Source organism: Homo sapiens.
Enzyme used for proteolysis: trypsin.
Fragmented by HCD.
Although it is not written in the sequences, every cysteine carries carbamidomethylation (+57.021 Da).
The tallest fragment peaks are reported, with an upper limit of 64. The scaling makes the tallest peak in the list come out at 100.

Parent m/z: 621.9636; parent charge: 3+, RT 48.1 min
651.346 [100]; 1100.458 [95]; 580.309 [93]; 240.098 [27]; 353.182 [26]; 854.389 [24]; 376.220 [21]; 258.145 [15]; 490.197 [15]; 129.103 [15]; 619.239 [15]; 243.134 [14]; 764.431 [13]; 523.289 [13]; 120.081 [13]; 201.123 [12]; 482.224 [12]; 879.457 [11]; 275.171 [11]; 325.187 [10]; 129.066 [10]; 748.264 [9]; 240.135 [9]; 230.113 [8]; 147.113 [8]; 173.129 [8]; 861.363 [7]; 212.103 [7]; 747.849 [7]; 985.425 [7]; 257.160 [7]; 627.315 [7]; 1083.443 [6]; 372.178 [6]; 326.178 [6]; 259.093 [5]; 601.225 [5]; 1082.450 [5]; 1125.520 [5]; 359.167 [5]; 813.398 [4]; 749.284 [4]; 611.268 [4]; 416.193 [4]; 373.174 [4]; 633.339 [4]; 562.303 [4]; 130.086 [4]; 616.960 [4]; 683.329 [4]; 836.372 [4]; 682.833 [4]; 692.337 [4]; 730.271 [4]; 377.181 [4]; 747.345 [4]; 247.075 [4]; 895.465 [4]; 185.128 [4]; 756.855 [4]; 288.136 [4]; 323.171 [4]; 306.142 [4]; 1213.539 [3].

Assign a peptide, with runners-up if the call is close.
[Gln->pyro-Glu]-QQLEEKDMDIAGFTQK (99%)

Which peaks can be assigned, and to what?
120.081 is imm F | 129.066 is int AG | 129.103 is y1-H2O | 130.086 is y1-NH3 | 147.113 is y1 | 185.128 is int IA | 212.103 is a2 | 230.113 is int TQ | 240.098 is b2 | 243.134 is int LE | 247.075 is int DM | 257.160 is y2-H2O | 258.145 is y2-NH3 | 259.093 is int EE | 275.171 is y2 | 288.136 is int GFT-H2O | 306.142 is int GFT | 325.187 is a3 | 326.178 is y6^2 | 353.182 is b3 | 372.178 is int LEE | 373.174 is int EKD | 376.220 is y3 | 377.181 is int FTQ | 482.224 is b4 | 490.197 is int KDMD | 523.289 is y4 | 562.303 is y5-H2O | 580.309 is y5 | 611.268 is b5 | 627.315 is y11^2 | 633.339 is y6-H2O | 651.346 is y6 | 682.833 is y12-H2O^2 | 683.329 is y12-H2O^2 13C | 747.345 is y13-H2O^2 | 747.849 is y13-NH3^2 | 764.431 is y7 | 836.372 is b7-H2O | 854.389 is b7 | 879.457 is y8 | 985.425 is b8 | 1082.450 is b9-H2O | 1100.458 is b9 | 1125.520 is y10 | 1213.539 is b10